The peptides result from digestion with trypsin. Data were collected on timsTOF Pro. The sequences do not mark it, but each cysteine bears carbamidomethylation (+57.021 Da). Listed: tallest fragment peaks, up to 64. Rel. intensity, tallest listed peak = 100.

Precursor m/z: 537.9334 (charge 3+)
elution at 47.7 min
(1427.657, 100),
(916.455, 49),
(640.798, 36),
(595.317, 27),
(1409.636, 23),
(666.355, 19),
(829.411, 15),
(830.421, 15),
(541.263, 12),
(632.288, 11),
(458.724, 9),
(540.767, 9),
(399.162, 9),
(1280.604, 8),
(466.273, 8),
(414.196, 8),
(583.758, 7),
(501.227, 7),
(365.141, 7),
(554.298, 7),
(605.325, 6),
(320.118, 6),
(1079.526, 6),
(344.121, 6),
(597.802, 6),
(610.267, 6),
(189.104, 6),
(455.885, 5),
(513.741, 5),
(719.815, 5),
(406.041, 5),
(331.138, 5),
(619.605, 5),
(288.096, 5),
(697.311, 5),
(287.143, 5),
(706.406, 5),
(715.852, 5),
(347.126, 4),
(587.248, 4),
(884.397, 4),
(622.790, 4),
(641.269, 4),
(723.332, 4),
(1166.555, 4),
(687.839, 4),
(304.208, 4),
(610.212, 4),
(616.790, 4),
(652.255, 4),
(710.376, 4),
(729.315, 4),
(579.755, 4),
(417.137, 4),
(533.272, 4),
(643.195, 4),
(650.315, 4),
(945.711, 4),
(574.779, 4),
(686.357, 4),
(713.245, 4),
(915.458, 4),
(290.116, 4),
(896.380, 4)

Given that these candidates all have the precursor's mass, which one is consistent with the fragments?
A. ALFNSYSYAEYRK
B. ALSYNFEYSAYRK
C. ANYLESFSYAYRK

Candidate A, ALFNSYSYAEYRK.

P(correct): 99%
Assignments:
458.724: y7²⁺
466.273: y3
533.272: b5
574.779: y9-H2O²⁺
595.317: y4
632.288: y10-NH3²⁺
640.798: y10²⁺
666.355: y5
829.411: y6
830.421: y6 iso1
916.455: y7
1079.526: y8
1166.555: y9
1280.604: y10
1409.636: y11-H2O
1427.657: y11